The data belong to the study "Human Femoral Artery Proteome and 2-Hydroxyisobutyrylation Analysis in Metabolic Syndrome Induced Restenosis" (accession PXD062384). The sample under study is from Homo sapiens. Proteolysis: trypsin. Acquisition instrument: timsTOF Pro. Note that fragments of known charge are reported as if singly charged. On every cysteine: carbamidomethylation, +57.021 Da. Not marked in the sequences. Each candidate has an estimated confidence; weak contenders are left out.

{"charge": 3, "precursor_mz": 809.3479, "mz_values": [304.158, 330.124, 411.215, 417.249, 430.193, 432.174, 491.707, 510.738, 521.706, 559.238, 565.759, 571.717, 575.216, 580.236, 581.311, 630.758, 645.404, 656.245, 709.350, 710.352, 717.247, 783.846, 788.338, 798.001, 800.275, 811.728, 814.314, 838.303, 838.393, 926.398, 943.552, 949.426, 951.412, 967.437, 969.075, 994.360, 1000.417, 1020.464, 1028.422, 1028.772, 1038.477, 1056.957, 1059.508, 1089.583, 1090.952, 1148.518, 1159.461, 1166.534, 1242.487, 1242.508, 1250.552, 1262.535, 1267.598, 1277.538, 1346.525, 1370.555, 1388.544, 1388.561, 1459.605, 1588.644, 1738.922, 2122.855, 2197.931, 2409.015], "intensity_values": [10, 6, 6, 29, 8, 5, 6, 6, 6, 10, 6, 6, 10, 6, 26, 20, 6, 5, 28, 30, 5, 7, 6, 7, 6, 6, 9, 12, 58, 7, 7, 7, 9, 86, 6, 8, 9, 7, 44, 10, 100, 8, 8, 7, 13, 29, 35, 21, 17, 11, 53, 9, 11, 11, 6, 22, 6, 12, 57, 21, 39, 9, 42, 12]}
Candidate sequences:
1. DLSEMHEWMTQAEEEYLER (99%)
Mods: none
Molecular formula: C103H152N26O38S2
Calculated monoisotopic mass: 2425.0202 Da
Explained intensity: 69%
Bond coverage: 10 of 18
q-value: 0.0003
From protein: Dystrophin (DMD, P11532)
Location: 1165-1183
Protein's organism: Homo sapiens
Ions assigned: 304.158 -> y(2) +ER, 417.249 -> y(3) +L, 709.350 -> y(5) +EY, 838.393 -> y(6) +E, 967.437 -> y(7) +E, 1038.477 -> y(8) +A, 1166.534 -> y(9) +Q, 1267.598 -> y(10) +T, 2197.931 -> y(17), 1028.422 -> b(8), 1159.461 -> b(9) +M, 580.236 -> b(9)++, 630.758 -> b(10)++ +T, 1388.561 -> b(11) +Q, 1459.605 -> b(12) +A, 1588.644 -> b(13) +E, 2122.855 -> b(17), 949.426 -> y(7)-H2O, 1020.464 -> y(8)-H2O, 510.738 -> y(8)-H2O++, 1148.518 -> y(9)-H2O, 1250.552 -> y(10)-NH3, 783.846 -> y(12)-H2O++, 1090.952 -> y(17)-NH3++, 1242.487 -> b(10)-H2O, 1370.555 -> b(11)-H2O, 1000.417 -> a(8), 430.193 -> internal-TQAE